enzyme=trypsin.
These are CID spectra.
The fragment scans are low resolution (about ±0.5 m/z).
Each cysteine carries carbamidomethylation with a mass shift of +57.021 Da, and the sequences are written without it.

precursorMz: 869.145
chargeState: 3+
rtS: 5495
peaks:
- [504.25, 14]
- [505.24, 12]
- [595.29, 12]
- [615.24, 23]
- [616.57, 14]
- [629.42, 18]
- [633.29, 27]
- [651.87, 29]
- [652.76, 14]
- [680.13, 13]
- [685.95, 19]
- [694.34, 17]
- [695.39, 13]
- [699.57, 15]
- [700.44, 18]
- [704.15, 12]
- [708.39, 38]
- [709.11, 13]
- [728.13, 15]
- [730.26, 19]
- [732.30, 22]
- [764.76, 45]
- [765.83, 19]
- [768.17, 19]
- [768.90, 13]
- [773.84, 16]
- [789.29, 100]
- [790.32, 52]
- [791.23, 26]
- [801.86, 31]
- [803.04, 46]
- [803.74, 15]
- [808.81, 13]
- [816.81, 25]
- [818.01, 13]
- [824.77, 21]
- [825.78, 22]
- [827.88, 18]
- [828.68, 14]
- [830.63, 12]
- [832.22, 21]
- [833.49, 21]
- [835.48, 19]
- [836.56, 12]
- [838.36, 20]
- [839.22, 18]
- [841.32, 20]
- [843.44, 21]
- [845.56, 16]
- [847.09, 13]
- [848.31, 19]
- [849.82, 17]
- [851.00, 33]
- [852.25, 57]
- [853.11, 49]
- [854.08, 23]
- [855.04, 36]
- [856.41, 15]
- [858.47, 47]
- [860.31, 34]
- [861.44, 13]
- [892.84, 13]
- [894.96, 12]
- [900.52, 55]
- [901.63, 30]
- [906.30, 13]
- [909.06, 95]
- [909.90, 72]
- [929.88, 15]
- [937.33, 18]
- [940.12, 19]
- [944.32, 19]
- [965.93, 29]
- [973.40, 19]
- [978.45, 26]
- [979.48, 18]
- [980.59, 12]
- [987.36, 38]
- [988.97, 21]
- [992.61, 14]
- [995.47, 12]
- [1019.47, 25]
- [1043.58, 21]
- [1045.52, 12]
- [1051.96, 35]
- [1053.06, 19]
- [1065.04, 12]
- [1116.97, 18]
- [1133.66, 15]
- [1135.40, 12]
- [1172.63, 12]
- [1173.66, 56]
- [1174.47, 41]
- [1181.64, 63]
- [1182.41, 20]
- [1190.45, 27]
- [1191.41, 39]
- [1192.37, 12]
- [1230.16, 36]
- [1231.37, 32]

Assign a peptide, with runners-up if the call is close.
IGHLGNLNELQLLGCLAGVEMILK (probable, 85%); or IGHIGNLNELQLLGCLAGVEMILK (outside chance, 15%)
The sequence fits with Ile and with Leu.

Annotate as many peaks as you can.
789.29,y7
909.06,b17++
1173.66,b22++
790.32,y7 13C
987.36,b19++
708.39,b13++
1230.16,b23++
1051.96,b20++
860.31,y8
651.87,b12++
633.29,y5
732.30,y6
1133.66,y10
504.25,y4
861.44,y8 13C
1172.63,b11-NH3 or y11-H2O